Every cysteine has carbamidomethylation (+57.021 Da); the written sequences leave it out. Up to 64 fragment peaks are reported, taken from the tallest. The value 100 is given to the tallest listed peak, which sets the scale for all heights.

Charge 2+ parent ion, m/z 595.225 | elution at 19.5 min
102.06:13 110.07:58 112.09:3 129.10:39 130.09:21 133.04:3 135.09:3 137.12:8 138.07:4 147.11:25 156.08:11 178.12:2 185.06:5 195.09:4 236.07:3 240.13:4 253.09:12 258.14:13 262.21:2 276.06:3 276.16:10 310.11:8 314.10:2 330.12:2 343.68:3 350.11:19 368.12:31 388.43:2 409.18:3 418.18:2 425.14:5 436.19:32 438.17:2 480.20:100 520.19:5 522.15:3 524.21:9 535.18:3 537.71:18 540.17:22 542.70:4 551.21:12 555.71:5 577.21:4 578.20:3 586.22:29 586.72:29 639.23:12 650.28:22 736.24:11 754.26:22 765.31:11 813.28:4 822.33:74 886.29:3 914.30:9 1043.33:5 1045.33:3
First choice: DDHGDVDCEK
Confidence in the match: 99%
Calculated monoisotopic mass: 1188.4353 Da | Organism: Homo sapiens | Observed mass: 1188.435 Da | Order not fixed by the main ion series: none
Assignments: {"102.06": "imm(E)", "110.07": "imm(H)", "129.10": "y1-H2O+", "130.09": "y1-NH3+", "133.04": "imm(C(cam))", "147.11": "y1+", "195.09": "int(HG)", "253.09": "int(DH)", "258.14": "y2-H2O+", "276.06": "int(DC)", "276.16": "y2+", "310.11": "int(DHG)", "350.11": "b3-H2O+", "368.12": "b3+", "409.18": "int(HGDV)", "418.18": "y3-H2O+", "425.14": "b4+", "436.19": "y3+", "480.20": "y8++", "522.15": "b5-H2O+", "537.71": "y9++", "540.17": "b5+", "551.21": "y4+", "586.22": "prec-H2O++", "586.72": "prec-NH3++", "639.23": "b6+", "650.28": "y5+", "736.24": "b7-H2O+", "754.26": "b7+", "765.31": "y6+", "822.33": "y7+", "914.30": "b8+", "1043.33": "b9+"}

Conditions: Source organism: Homo sapiens. The protease used was trypsin. Frag. method: HCD.